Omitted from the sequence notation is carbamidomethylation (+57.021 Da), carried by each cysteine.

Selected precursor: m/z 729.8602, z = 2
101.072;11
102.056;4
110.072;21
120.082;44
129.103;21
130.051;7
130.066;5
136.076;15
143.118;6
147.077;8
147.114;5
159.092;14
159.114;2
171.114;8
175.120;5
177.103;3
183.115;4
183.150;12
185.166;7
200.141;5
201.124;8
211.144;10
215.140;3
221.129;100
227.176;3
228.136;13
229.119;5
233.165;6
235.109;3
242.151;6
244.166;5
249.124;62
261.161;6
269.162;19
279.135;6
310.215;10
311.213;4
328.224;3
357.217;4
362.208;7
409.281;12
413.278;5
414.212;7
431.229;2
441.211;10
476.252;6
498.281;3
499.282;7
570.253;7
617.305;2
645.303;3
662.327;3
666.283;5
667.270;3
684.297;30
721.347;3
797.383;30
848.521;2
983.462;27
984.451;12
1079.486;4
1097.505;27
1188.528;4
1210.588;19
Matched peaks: 269.162 is y2 +HL, 441.211 is y4 +GD, 570.253 is y5 +E, 684.297 is y6 +N, 797.383 is y7 +I, 983.462 is y8 +W, 1097.505 is y9 +N, 1210.588 is y10 +L, 249.124 is b2 +TF, 362.208 is b3 +L, 476.252 is b4 +N, 662.327 is b5 +W, 666.283 is y6-H2O, 667.270 is y6-NH3, 1079.486 is y9-H2O, 645.303 is b5-NH3, 221.129 is a2, 721.347 is precursor-NH3²⁺, 200.141 is int. LN-CO, 228.136 is int. LN, 233.165 is int. FL-CO, 261.161 is int. FL, 414.212 is int. LNW, 102.056 is E immonium, 110.072 is H immonium, 120.082 is F immonium, 159.092 is W immonium
Best match: TFLNWINEGDHL - 99%
PTMs: none
Molecular formula: C67H95N17O20
Calculated monoisotopic mass: 1457.6939 Da
Intensity explained: 67%
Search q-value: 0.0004
Species: Nematostella vectensis
Residues whose order the peaks leave open: T1-F2, G9-D10, H11-L12

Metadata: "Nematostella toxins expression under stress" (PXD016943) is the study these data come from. Biological source: Nematostella vectensis. Recorded for this sample: material: whole polyps (3 females pooled); strain: North Carolina population; treatment: control (20 °C, normal conditions). The protease here was trypsin. Spectra from Q Exactive, fragmentation method HCD.